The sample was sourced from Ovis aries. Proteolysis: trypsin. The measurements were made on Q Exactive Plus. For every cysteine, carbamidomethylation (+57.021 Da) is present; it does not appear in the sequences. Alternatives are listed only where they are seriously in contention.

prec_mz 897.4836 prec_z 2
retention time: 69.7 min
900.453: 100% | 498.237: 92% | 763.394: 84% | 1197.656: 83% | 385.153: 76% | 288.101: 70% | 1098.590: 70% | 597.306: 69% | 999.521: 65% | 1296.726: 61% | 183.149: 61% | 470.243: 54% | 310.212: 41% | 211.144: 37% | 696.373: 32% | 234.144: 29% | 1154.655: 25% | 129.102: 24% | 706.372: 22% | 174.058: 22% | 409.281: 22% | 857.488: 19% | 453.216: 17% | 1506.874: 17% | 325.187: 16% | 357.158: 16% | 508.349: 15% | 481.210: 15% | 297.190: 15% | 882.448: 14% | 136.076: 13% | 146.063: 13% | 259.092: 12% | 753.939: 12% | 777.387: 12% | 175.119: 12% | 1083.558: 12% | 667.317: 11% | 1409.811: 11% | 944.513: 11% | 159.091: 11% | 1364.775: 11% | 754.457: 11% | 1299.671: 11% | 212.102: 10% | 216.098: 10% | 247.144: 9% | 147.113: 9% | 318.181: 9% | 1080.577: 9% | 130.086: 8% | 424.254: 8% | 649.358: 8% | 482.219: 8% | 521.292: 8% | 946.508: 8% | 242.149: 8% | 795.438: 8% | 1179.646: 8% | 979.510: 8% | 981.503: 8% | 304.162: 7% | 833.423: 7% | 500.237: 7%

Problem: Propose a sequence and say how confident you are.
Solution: (+42.01)-MNPIVVVVHGGGASSISK, 99%

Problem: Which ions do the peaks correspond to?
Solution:
- 147.113: y1
- 234.144: y2
- 521.292: y5
- 706.372: y8
- 763.394: y9
- 900.453: y10
- 999.521: y11
- 1098.590: y12
- 1197.656: y13
- 1296.726: y14
- 1409.811: y15
- 1506.874: y16
- 753.939: y16^2+
- 174.058: b1
- 288.101: b2
- 385.153: b3
- 498.237: b4
- 597.306: b5
- 696.373: b6
- 795.438: b7
- 129.102: y1-H2O
- 130.086: y1-NH3
- 882.448: y10-H2O
- 981.503: y11-H2O
- 1080.577: y12-H2O
- 1179.646: y13-H2O
- 481.210: b4-NH3
- 146.063: a1
- 357.158: a3
- 470.243: a4
- 183.149: internal PI-CO
- 211.144: internal PI
- 212.102: internal NP
- 216.098: internal GAS
- 310.212: internal PIV
- 325.187: internal NPI
- 409.281: internal PIVV
- 424.254: internal NPIV
- 508.349: internal PIVVV

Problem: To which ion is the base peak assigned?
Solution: m/z 900.453 is identified as y10, representing the last 10 residues (HGGGASSISK), charge 1+.

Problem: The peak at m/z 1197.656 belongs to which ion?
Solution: m/z 1197.656, ion y13, the last 13 residues (VVVHGGGASSISK), charge 1+.